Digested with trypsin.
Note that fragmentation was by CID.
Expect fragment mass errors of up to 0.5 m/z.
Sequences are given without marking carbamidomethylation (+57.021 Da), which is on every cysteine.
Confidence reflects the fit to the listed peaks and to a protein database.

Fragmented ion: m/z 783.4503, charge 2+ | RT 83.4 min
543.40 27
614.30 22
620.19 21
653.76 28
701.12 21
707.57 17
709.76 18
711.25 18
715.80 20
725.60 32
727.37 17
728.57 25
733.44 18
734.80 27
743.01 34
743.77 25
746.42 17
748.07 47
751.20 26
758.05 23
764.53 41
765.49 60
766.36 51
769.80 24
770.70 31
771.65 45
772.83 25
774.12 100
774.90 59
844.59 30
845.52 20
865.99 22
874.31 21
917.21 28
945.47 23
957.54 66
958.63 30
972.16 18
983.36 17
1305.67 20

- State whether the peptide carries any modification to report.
  No.

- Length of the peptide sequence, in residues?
  14 residues long.

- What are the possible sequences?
  FLSNFLTEAGIIIK
Confidence: 0.99

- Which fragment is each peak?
  774.12 → prec-H2O²⁺
957.54 → y9
958.63 → y9 13C
844.59 → y8
543.40 → y5
614.30 → y6
845.52 → y8 13C
1305.67 → y12

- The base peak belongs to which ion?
  Identity of m/z 774.12: prec-H2O²⁺ - the whole peptide after loss of water.

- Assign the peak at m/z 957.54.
  It is y9 at m/z 957.54: the last 9 residues (LTEAGIIIK), charge 1+.

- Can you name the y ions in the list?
  y5, y6, y8, y9 and y12.

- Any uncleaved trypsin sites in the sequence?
  Count: 0.